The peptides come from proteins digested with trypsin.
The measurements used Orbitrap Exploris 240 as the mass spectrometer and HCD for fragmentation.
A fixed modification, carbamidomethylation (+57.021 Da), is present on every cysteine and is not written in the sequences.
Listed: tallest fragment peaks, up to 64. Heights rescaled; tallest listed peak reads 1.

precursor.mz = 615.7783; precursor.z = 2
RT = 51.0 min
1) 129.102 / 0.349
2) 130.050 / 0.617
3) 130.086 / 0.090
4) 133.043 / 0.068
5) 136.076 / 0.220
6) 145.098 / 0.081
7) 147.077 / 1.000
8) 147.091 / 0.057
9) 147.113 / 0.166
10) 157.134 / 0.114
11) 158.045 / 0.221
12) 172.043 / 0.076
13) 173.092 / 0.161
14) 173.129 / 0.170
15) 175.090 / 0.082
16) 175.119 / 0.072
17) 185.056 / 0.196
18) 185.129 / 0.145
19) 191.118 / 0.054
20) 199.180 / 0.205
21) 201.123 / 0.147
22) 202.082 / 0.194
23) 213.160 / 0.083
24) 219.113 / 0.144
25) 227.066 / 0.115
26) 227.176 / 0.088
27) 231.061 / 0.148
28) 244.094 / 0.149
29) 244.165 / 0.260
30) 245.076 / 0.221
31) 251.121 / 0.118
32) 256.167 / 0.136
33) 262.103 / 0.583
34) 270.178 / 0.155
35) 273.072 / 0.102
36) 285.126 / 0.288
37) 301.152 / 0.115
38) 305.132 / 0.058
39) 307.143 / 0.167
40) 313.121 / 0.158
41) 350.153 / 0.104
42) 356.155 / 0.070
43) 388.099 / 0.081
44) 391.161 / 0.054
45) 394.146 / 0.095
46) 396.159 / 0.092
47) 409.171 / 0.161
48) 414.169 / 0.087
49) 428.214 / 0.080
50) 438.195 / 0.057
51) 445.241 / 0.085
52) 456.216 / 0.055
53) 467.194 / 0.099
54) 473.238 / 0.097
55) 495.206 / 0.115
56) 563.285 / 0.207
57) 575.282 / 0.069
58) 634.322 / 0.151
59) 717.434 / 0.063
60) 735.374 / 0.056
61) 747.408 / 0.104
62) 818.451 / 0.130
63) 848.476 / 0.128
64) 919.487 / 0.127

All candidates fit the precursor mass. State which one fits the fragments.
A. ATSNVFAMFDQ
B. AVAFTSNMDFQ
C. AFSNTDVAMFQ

Best fit: A
Totals of matched b and y ions: 5 for A, 2 for B and 2 for C.

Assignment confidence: 99%
Fragment annotation: [(130.050, "y1-NH3"), (145.098, "a2"), (147.077, "y1"), (173.092, "b2"), (244.094, "y2-H2O"), (245.076, "y2-NH3"), (262.103, "y2"), (301.152, "int SNV"), (350.153, "int FAM"), (356.155, "b4-H2O"), (391.161, "y3-H2O"), (394.146, "int MFD"), (409.171, "y3"), (445.241, "a5"), (473.238, "b5")]